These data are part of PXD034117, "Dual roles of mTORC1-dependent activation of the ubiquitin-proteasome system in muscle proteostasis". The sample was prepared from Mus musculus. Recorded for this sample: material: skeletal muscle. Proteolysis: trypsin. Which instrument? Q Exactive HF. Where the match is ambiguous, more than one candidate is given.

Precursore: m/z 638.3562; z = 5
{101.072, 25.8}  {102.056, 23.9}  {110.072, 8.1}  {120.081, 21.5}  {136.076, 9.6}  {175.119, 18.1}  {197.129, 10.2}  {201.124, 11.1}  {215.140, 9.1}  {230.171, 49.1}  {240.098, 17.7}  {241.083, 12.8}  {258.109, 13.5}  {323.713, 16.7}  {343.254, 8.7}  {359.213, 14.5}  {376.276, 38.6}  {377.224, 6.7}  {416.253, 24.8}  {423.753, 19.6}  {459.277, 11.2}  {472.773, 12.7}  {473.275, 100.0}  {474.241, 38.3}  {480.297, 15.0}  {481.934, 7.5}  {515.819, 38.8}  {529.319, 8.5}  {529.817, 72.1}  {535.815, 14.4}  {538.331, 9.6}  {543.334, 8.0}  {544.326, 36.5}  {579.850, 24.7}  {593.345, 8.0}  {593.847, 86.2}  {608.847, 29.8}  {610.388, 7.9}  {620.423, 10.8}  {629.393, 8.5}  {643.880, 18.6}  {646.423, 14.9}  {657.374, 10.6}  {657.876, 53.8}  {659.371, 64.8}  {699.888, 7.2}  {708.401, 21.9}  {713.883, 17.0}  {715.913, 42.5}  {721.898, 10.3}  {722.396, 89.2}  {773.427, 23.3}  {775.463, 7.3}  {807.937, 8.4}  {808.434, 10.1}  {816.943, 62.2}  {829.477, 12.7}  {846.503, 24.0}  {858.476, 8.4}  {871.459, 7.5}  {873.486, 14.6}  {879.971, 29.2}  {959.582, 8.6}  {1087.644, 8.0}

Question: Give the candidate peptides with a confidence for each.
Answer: [TMT6plex]-ENK[TMT6plex]NLQQEISDLTEQIAEGGK[TMT6plex]R (very strong)

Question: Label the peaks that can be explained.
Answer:
175.119 y1
646.423 y4
323.713 y4++
775.463 y5
846.503 y6
423.753 y6++
959.582 y7
480.297 y7++
1087.644 y8
544.326 y8++
608.847 y9++
659.371 y10++
715.913 y11++
773.427 y12++
816.943 y13++
873.486 y14++
359.213 b1
529.319 b5++
721.898 b8++
629.393 y4-NH3
829.477 y6-NH3
535.815 y8-NH3++
807.937 y13-H2O++
808.434 y13-NH3++
240.098 int(AEG-H2O)
258.109 int(AEG)
101.072 Imm-Q
102.056 Imm-E
230.171 intact tag

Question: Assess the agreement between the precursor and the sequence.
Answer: Calc. m/z 638.3563, error -0.2 ppm.